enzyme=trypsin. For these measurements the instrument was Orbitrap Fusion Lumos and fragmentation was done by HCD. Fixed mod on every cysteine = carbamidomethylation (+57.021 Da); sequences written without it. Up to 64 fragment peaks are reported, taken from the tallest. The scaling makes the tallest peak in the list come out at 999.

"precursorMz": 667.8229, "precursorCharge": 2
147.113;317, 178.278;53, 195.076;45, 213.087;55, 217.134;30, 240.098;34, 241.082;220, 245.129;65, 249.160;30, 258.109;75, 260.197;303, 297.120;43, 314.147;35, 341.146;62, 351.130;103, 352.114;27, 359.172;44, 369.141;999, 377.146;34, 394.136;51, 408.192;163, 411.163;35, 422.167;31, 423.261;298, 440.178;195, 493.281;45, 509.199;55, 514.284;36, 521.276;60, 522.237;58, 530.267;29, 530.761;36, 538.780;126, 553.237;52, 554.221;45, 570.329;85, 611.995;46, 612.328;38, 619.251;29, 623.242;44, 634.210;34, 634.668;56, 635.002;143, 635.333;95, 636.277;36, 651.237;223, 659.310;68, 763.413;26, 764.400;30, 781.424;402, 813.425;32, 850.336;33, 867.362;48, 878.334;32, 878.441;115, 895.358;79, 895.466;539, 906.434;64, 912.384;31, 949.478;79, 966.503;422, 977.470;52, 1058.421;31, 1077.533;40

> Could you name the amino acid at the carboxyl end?
Lysine [K].

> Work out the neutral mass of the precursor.
Computed: 1333.631 Da. Method: (m/z − 1.00728) × 2.

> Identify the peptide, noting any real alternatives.
[Gln->pyro-Glu]-QEQANNPFYIK - almost certain

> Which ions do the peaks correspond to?
ion	m/z
y1	147.113
y2	260.197
y3	423.261
y4	570.329
y6	781.424
y7	895.466
y8	966.503
b2	241.082
b3	369.141
b4	440.178
b5	554.221
b8	912.384
y6-17	764.400
y7-17	878.441
y8-17	949.478
y9-17	1077.533
b3-18	351.130
b3-17	352.114
b4-18	422.167
b6-17	651.237
b8-17	895.358
b9-17	1058.421
a2	213.087
a3	341.146
precursor-17^2+	659.310
int. PF-28	217.134
int. EQ-18	240.098
int. PF	245.129
int. EQ	258.109
int. QAN	314.147
int. NPF	359.172
int. PFY	408.192
int. PFYI	521.276
int. NPFY	522.237

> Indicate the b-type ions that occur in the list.
b2, b3, b4, b5 and b8.